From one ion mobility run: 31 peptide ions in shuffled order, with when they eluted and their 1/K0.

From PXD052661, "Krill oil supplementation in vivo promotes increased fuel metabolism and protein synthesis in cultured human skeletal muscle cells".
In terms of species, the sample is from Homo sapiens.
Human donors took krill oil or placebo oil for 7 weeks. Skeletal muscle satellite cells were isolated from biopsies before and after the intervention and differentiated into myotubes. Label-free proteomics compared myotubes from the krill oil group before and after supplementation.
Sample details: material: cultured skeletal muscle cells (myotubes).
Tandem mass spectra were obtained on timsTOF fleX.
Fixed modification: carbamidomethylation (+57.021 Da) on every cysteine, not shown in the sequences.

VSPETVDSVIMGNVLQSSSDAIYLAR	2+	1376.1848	56.0	1.259
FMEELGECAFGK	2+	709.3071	31.1	0.894
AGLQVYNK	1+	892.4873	12.1	1.257
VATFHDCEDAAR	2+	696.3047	9.3	0.886
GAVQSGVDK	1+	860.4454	2.5	1.223
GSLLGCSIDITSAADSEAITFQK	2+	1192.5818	45.4	1.163
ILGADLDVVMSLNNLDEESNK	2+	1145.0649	51.6	1.126
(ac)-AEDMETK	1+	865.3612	11.3	1.219
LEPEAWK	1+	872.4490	16.1	1.233
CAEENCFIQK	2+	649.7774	13.9	0.856
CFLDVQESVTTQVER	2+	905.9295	32.3	0.998
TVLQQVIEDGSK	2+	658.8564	27.6	0.869
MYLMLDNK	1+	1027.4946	26.6	1.272
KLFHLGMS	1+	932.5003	20.6	1.268
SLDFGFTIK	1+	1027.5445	41.3	1.274
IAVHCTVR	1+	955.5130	8.2	1.275
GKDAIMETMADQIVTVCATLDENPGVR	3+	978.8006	50.7	0.902
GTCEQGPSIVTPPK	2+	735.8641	17.9	0.904
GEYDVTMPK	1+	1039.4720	18.4	1.273
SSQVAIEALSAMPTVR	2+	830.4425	37.0	1.066
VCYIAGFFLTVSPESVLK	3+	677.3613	57.7	0.875
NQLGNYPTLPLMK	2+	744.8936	36.1	0.920
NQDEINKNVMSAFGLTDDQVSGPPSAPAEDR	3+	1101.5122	37.8	0.965
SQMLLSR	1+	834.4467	14.6	1.214
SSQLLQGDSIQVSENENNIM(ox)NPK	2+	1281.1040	45.2	1.176
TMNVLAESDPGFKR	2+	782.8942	22.2	0.986
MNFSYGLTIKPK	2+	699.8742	27.0	0.945
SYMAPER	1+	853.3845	9.1	1.208
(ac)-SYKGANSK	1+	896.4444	7.5	1.223
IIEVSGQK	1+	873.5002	10.6	1.246
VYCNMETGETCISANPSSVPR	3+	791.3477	24.2	0.928